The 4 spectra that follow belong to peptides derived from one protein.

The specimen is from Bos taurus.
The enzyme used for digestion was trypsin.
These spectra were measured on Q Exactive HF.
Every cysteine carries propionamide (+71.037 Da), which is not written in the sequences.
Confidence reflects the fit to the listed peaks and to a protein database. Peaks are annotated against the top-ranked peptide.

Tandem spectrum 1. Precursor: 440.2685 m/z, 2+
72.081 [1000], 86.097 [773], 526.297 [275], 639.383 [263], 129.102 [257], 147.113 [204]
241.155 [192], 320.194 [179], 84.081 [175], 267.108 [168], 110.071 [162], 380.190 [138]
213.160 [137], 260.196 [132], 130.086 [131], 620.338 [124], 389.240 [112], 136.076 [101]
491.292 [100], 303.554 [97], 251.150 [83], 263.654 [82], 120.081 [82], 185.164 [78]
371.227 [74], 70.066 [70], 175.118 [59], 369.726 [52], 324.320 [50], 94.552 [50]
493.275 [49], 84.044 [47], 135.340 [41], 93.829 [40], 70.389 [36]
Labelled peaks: 147.113 -> y1 +K; 260.196 -> y2 +L; 389.240 -> y3 +E; 526.297 -> y4 +H; 263.654 -> y4^2; 639.383 -> y5 +L; 320.194 -> y5^2; 369.726 -> y6^2 +V; 241.155 -> b2 +[+27.9949]-LV; 491.292 -> b4 +LH; 620.338 -> b5 +E; 129.102 -> y1-H2O; 130.086 -> y1-NH3; 371.227 -> y3-H2O; 213.160 -> a2; 251.150 -> LH internal; 267.108 -> HE internal; 380.190 -> LHE internal; 493.275 -> LHEL internal; 72.081 -> Imm-V; 84.044 -> Imm-E-H2O; 84.081 -> Imm-K-NH3; 86.097 -> Imm-L/I; 110.071 -> Imm-H
Proposed sequence: [+27.9949]-LVLHELK
Confidence: highly likely
Other possibilities: none

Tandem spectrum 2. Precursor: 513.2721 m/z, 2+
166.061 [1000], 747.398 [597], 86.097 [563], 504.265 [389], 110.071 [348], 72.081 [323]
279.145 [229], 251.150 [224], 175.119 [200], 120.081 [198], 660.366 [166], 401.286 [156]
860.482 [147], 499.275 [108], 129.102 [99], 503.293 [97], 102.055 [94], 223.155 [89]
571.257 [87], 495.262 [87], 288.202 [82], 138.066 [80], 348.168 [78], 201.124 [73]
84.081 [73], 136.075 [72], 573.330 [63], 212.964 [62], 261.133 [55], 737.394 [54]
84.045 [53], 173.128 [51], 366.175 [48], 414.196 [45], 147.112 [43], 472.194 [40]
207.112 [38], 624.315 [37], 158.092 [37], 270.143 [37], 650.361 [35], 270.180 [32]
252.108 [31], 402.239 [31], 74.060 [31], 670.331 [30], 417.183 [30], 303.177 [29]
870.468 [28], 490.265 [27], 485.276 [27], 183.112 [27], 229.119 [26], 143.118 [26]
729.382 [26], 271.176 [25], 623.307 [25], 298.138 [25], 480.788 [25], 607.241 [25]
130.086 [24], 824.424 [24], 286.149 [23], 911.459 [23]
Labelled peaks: 175.119 -> y1 +R; 288.202 -> y2 +L; 401.286 -> y3 +L; 573.330 -> y5 +GD; 660.366 -> y6 +S; 747.398 -> y7 +S; 860.482 -> y8 +L; 166.061 -> b1 +[+27.9949]-H; 279.145 -> b2 +L; 366.175 -> b3 +S; 158.092 -> y1-NH3; 271.176 -> y2-NH3; 729.382 -> y7-H2O; 261.133 -> b2-H2O; 348.168 -> b3-H2O; 607.241 -> b6-H2O; 138.066 -> a1; 251.150 -> a2; 504.265 -> precursor-H2O^2; 173.128 -> LS-CO internal; 183.112 -> LS-H2O internal; 201.124 -> LS internal; 229.119 -> DL internal; 86.097 -> Imm-L/I; 110.071 -> Imm-H
Proposed sequence: [+27.9949]-HLSSGDLLR
Confidence: highly likely
Other possibilities: none

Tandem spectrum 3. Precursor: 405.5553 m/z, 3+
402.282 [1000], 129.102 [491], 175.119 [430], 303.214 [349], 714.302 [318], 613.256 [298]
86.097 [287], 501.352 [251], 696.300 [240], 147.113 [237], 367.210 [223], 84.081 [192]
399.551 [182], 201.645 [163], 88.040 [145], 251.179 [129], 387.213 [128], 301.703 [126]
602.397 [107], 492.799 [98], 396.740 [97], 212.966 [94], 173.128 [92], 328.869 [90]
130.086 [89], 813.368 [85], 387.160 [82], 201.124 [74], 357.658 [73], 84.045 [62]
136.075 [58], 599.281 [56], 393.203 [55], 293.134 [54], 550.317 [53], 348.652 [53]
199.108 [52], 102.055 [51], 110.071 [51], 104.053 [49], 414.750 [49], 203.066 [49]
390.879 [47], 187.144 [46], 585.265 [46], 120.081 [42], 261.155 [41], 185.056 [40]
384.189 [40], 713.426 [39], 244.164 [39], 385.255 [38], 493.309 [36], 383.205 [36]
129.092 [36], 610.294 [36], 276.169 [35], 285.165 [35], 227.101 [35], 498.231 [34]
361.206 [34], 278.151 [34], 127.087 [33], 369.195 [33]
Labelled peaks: 175.119 -> y1 +R; 303.214 -> y2 +K; 402.282 -> y3 +V; 201.645 -> y3^2; 501.352 -> y4 +V; 251.179 -> y4^2; 602.397 -> y5 +T; 301.703 -> y5^2; 414.750 -> y7^2 +PE; 492.799 -> y8^2 +R; 328.869 -> y8^3; 550.317 -> y9^2 +D; 367.210 -> y9^3; 387.160 -> b3 +DDR; 613.256 -> b5 +PE; 714.302 -> b6 +T; 357.658 -> b6^2; 813.368 -> b7 +V; 385.255 -> y3-NH3; 713.426 -> y6-H2O; 696.300 -> b6-H2O; 348.652 -> b6-H2O^2; 88.040 -> a1; 203.066 -> a2; 585.265 -> a5; 399.551 -> precursor-H2O^3; 173.128 -> TV-CO internal; 199.108 -> PE-CO internal; 201.124 -> TV internal; 227.101 -> PE internal; 383.205 -> RPE internal; 498.231 -> DRPE internal; 84.045 -> Imm-E-H2O; 84.081 -> Imm-K-NH3; 102.055 -> Imm-E
Proposed sequence: DDRPETVVKR
Confidence: almost certain
Other possibilities: none

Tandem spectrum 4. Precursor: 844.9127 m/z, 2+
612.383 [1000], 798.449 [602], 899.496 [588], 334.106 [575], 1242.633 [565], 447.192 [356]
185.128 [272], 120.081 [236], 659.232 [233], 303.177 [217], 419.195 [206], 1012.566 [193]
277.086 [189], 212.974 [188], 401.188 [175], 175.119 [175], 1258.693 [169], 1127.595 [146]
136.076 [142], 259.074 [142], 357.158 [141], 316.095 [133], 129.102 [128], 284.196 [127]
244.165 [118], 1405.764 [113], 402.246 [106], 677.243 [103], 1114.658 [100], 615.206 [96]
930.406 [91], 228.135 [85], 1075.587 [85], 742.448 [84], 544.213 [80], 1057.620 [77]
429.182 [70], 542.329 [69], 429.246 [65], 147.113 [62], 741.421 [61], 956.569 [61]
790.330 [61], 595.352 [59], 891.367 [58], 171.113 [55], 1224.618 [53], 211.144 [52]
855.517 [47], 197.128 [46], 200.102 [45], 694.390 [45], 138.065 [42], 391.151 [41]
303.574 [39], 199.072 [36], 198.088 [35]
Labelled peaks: 175.119 -> y1 +R; 303.177 -> y2 +Q; 402.246 -> y3 +V; 612.383 -> y5 +PL; 741.421 -> y6 +E; 798.449 -> y7 +G; 899.496 -> y8 +T; 1012.566 -> y9 +L; 1127.595 -> y10 +D; 1242.633 -> y11 +D; 277.086 -> b2 +[+27.9949]-TM[+15.9949]; 334.106 -> b3 +G; 447.192 -> b4 +I; 677.243 -> b6 +DD; 790.330 -> b7 +L; 891.367 -> b8 +T; 595.352 -> y5-NH3; 1224.618 -> y11-H2O; 259.074 -> b2-H2O; 316.095 -> b3-H2O; 429.182 -> b4-H2O; 544.213 -> b5-H2O; 659.232 -> b6-H2O; 419.195 -> a4; 171.113 -> GI internal; 211.144 -> PL internal; 228.135 -> VQ internal
Proposed sequence: [+27.9949]-TM[+15.9949]GIDDLTGEPLVQR
Confidence: highly likely
Other possibilities: none

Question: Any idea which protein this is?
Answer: GTP:AMP phosphotransferase AK3, mitochondrial (AK3, P08760).

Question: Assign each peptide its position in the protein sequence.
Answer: HLSSGDLLR (35-43), LVLHELK (74-80), TMGIDDLTGEPLVQR (147-161), DDRPETVVKR (163-172).

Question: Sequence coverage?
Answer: 41 of 227 residues covered (18%).